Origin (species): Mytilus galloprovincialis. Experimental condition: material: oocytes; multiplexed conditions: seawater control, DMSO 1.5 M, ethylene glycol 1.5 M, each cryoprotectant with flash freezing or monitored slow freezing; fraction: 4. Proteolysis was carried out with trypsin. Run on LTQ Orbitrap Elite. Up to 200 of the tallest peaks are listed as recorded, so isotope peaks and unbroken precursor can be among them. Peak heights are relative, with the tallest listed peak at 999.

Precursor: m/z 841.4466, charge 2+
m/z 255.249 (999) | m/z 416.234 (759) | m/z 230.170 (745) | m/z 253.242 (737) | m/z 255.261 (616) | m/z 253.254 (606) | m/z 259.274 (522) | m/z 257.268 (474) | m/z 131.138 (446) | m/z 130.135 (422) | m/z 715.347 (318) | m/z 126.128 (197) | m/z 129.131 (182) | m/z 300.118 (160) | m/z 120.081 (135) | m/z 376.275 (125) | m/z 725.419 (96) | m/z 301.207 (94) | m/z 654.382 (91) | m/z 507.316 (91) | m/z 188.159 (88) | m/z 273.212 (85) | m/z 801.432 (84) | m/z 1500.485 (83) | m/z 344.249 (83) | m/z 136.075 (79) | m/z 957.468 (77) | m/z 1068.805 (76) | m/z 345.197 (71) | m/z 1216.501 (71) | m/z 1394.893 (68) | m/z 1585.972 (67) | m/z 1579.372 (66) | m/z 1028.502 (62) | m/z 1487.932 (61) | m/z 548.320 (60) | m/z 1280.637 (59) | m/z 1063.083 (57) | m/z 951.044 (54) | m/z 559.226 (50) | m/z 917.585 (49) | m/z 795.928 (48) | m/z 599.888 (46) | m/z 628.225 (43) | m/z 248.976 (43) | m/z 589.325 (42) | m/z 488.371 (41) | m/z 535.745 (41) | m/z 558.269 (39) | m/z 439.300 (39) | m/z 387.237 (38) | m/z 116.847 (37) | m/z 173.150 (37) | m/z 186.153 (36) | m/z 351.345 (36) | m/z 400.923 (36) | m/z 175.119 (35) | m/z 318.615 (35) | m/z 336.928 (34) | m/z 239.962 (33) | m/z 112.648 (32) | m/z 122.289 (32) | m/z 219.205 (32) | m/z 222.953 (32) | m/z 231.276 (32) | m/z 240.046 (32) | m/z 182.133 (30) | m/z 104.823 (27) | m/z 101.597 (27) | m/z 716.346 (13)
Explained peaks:
| m/z | ion |
|---|---|
| 376.275 | y1 +K[+229.1629] |
| 507.316 | y2 +M |
| 654.382 | y3 +F |
| 725.419 | y4 +A |
| 301.207 | b1 +[+229.1629]-A |
| 416.234 | b2 +D |
| 715.347 | b5 +PSD |
| 957.468 | b7 +IE |
| 1028.502 | b8 +A |
| 273.212 | a1 |
| 300.118 | int DPS |
| 120.081 | imm F |
| 230.170 | whole tag |
| 126.128 | tag reporter |
| 129.131 | tag reporter |
| 130.135 | tag reporter |
| 131.138 | tag reporter |
| 716.346 | b5 M+1 |
Candidate peptides: {"[+229.1629]-ADPSDIEAFMK[+229.1629]": 0.99}
Modifications: a TMT 6/10/11-plex tag on the N-terminus and a TMT 6/10/11-plex tag on K11
Formula: C69[13C]8H122N14[15N]2O23S
Calculated monoisotopic mass: 1680.8799 Da
Error: -0.7 ppm
Matched intensity: 40%
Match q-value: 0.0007
Source protein: phosphoenolpyruvate mutase (MGAL_10B037203, A0A8B6HP01)
Organism: Mytilus galloprovincialis
Measured neutral mass: 1680.879 Da